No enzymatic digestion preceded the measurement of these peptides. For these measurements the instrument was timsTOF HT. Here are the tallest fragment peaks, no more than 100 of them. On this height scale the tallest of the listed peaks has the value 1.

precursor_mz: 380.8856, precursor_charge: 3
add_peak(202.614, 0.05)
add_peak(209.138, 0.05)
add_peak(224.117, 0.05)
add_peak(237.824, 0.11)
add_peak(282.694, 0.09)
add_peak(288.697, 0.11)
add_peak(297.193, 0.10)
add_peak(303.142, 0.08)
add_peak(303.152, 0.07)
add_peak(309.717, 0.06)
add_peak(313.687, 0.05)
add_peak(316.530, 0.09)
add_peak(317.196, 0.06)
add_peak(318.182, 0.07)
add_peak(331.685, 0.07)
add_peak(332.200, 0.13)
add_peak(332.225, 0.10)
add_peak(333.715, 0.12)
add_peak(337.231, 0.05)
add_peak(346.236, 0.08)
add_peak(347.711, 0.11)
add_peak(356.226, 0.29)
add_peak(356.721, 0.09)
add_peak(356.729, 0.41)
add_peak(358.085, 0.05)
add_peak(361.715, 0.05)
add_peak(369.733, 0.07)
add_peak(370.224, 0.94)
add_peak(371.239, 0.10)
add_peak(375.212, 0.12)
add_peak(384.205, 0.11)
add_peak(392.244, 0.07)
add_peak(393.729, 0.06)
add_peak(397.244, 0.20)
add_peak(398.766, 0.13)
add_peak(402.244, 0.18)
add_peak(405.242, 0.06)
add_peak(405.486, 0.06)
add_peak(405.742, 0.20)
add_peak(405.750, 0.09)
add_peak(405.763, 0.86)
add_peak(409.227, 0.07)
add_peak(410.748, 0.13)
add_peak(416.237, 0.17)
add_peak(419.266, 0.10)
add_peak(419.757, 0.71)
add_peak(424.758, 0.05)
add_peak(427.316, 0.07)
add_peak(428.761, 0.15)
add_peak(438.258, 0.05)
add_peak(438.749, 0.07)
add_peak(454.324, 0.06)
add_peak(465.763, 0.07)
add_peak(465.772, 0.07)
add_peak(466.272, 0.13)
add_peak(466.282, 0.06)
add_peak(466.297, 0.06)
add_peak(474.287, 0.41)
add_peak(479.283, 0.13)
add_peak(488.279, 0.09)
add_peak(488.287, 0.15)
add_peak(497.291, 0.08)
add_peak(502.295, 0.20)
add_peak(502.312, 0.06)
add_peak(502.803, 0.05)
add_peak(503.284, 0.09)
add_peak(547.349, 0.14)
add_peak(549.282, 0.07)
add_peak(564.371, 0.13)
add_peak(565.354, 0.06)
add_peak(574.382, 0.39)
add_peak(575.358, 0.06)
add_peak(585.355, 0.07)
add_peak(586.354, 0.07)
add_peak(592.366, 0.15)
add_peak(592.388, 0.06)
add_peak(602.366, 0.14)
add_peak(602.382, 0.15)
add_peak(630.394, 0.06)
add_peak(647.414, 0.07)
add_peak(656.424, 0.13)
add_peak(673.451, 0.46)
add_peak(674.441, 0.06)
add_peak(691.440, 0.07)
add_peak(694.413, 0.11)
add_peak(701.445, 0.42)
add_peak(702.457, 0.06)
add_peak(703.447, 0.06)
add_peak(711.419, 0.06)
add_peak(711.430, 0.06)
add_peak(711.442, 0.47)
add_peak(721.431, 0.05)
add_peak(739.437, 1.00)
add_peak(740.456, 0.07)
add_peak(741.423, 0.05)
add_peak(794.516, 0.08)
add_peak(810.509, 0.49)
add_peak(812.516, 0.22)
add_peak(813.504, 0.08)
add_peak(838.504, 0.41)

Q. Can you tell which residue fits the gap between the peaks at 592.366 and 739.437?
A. That is a gap of 147.071, so it matches phenylalanine (F) (residue mass 147.068).

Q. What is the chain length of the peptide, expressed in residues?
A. Its length is 9 residues.

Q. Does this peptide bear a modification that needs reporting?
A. No, none to report.

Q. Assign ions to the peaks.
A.
y2 303.142
y4 549.282
y5(2+) 331.685
y8(2+) 502.295
b4 479.283
b5 592.366
b6 739.437
b6(2+) 370.224
b7 838.504
b7(2+) 419.757
b8(2+) 488.287
y3-H2O 384.205
b6-H2O 721.431
b7-H2O(2+) 410.748
a5 564.371
a6 711.442
a7 810.509
p-NH3(3+) 375.212
GLF internal 318.182

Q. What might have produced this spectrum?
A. HKRGLFVHF
Estimated confidence: 0.99

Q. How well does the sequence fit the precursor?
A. The calculated value is m/z 380.8857, and the resulting error is -0.2 ppm.

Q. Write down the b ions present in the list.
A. b4, b5, b6, b7 and b8.

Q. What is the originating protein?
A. Amine oxidase [flavin-containing] B (Maob, Q8BW75), residues 512 to 520.